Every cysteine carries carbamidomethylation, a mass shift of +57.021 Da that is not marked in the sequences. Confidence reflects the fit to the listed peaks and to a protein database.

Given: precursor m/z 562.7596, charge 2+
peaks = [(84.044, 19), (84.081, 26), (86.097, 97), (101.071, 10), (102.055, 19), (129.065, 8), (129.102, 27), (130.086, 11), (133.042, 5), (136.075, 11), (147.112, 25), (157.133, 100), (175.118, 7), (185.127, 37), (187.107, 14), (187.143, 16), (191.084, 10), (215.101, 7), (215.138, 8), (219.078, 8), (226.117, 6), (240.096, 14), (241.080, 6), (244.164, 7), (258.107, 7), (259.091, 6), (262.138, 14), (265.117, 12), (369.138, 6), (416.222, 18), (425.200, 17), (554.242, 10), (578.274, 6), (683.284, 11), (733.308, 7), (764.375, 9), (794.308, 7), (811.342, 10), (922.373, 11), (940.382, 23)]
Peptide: ALEQEEYDK
ID confidence: secure
Not ruled out: none
Calculated mass: 1123.5033 Da
Matched intensity: 77%
Cleavages seen: 7 of 8
Observed mass: 1123.505 Da
Stretches of unproven order: A1-L2
Identified fragments: 84.044 E-H2O immonium | 84.081 K-NH3 immonium | 86.097 L/I immonium | 101.071 Q immonium | 102.055 E immonium | 129.102 y1-H2O+ | 130.086 y1-NH3+ | 136.075 Y immonium | 147.112 y1+ | 157.133 a2+ | 185.127 b2+ | 240.096 internal EQ-H2O | 241.080 internal EE-H2O | 258.107 internal EQ | 259.091 internal EE | 262.138 y2+ | 425.200 y3+ | 554.242 y4+ | 683.284 y5+ | 794.308 y6-NH3+ | 811.342 y6+ | 922.373 y7-H2O+ | 940.382 y7+

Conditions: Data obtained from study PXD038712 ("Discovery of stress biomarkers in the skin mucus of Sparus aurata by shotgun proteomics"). Biological source: Sparus aurata. Conditions of this sample: material: skin mucus; treatment: hypoxia. Digestion of the proteins employed trypsin. MS used: Q Exactive.